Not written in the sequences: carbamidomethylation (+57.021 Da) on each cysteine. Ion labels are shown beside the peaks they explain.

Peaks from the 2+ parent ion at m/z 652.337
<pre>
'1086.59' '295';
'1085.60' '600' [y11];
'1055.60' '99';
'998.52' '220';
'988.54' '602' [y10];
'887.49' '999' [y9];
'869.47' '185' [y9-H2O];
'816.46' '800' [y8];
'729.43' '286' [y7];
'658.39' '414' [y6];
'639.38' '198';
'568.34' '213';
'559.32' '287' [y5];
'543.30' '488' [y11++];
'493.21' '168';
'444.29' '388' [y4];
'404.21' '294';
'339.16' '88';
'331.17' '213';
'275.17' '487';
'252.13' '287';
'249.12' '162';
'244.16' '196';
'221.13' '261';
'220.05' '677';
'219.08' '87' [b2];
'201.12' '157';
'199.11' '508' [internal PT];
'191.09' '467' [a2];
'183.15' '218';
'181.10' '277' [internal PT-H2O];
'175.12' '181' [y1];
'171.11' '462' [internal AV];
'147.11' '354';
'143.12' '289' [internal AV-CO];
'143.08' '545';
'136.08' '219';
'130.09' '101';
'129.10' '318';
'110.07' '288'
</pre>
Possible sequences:
1. SMPTASAVDLVGR (0.99)
Calculated mass: 1302.6602 Da
Bond coverage: 9 of 12
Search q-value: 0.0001
Protein: Phosphoglucomutase 1 (Pgm1, Q9VUY9)
Protein positions: 334-346
Species: Drosophila melanogaster
Measured neutral mass: 1302.659 Da

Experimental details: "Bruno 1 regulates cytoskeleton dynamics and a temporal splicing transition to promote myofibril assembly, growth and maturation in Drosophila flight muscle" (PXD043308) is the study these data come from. This sample is of Drosophila melanogaster origin. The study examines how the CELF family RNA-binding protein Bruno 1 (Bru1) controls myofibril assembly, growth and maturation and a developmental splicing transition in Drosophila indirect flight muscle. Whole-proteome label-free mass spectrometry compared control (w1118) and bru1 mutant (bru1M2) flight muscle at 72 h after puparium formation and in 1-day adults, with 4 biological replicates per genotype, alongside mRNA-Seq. Dissected flight muscle (30 flies per sample) processed with iST kit (trypsin); peptides separated on 25 cm C18 nanoLC column, 100 min gradient; Q Exactive HF, data-dependent top-10 acquisition, label-free. Sample conditions: material: flight muscle. The digesting enzyme was trypsin. The spectra come from Q Exactive HF, and fragmentation was by HCD.